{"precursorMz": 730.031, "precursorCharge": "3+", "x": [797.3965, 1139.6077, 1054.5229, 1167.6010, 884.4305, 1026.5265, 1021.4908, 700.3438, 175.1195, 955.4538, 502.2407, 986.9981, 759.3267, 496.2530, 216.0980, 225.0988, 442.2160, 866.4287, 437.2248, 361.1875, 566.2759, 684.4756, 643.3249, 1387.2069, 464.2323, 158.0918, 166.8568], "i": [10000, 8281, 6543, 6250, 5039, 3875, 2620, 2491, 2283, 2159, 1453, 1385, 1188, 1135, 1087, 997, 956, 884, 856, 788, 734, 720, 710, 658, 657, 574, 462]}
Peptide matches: {"SQEEERPVVIHSPGFYTGR": "firm"}
Mods: none
Elemental formula: C96H146N28O31
Backbone bonds with an ion: 11 of 18
Species: Mus musculus
Neutral mass: 2187.071 Da
Residues whose order the peaks leave open: S1-Q2, E3-R6, P7-V8, Y16-G18
Matched peaks:
175.1195  y1
496.2530  y4
643.3249  y5
700.3438  y6
797.3965  y7
884.4305  y8
1021.4908  y9
986.9981  y17++
216.0980  b2
759.3267  b6
955.4538  b8
1054.5229  b9
1167.6010  b10
158.0918  y1-NH3
866.4287  y8-H2O
502.2407  y9-H2O++
1026.5265  a9
1139.6077  a10
225.0988  int. HS

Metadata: Species listed for the study: Homo sapiens and Mus musculus. Conditions of this sample: material: testis lysate; treatment: anti-WSB2 pull-down. Cleavage enzyme: trypsin. MS/MS acquired on Orbitrap Fusion Lumos. Fragment m/z values are singly charged equivalents where a charge could be assigned, and as recorded otherwise.